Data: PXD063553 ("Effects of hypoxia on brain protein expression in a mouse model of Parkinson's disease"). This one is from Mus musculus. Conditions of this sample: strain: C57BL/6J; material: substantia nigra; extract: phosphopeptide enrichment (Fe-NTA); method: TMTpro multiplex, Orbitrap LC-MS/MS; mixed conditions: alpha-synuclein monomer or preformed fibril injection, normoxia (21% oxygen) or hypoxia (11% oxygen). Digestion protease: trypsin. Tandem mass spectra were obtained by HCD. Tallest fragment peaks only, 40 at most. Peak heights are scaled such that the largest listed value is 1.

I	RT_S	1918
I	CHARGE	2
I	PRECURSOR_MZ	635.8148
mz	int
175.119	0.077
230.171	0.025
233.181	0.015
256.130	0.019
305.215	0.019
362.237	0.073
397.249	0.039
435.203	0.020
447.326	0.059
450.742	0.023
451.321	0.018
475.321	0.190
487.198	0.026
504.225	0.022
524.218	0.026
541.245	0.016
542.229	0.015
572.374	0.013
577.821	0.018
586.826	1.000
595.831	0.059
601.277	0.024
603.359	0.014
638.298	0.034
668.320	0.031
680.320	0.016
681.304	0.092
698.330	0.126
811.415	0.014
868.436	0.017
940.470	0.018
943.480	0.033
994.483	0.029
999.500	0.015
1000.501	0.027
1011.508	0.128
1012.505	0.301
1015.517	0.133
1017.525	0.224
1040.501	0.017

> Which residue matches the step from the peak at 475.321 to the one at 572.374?
The difference is 97.053, which corresponds to proline (P), residue mass 97.053.

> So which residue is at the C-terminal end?
Arginine [R].

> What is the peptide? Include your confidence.
[TMTpro]-GLPPS[Phospho]MER
ID confidence: confident

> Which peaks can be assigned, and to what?
175.119 y1
435.203 y3
362.237 b1
475.321 b2
572.374 b3
504.225 y4-H3PO4
601.277 y5-H3PO4
698.330 y6-H3PO4
811.415 y7-H3PO4
447.326 a2
586.826 parent-H3PO4^2+
305.215 tag ion